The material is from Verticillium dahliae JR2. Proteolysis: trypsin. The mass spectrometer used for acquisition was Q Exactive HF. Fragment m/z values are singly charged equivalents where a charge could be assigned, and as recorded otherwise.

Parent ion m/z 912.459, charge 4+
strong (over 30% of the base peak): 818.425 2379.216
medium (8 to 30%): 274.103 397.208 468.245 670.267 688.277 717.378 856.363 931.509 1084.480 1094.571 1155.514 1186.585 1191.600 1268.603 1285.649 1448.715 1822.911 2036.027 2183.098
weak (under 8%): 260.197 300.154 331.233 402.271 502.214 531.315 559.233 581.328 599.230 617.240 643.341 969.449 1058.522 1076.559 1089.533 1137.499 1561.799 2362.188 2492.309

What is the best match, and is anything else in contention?
TGDVEDAPALDALPVFNVTERDGAVYLTGEEAAIK
Chance of being right: 99%
Other candidates: -

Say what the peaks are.
260.197 (y2+) | 274.103 (b3+) | 300.154 (internal ALD) | 331.233 (y3+) | 397.208 (internal PALD) | 402.271 (y4+) | 468.245 (internal PALDA) | 502.214 (b5+) | 531.315 (y5+) | 581.328 (internal PALDAL) | 599.230 (b6-H2O+) | 617.240 (b6+) | 670.267 (b7-H2O+) | 688.277 (b7+) | 717.378 (y7+) | 818.425 (y8+) | 856.363 (b9+) | 931.509 (y9+) | 969.449 (b10+) | 1076.559 (y10-H2O+) | 1084.480 (b11+) | 1094.571 (y10+) | 1137.499 (b12-H2O+) | 1155.514 (b12+) | 1268.603 (b13+) | 1822.911 (y17+) | 2036.027 (y19+) | 2183.098 (y20+) | 2362.188 (y22-NH3+) | 2379.216 (y22+) | 2492.309 (y23+)

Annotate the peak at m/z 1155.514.
The signal at m/z 1155.514 is annotated b12+: the first 12 residues (TGDVEDAPALDA), charge 1+.

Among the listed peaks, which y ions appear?
y2, y3, y4, y5, y7, y8, y9, y10, y17, y19, y20, y22 and y23.

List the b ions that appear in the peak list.
b3, b5, b6, b7, b9, b10, b11, b12 and b13.

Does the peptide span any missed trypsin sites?
Uncut after R21; total 1.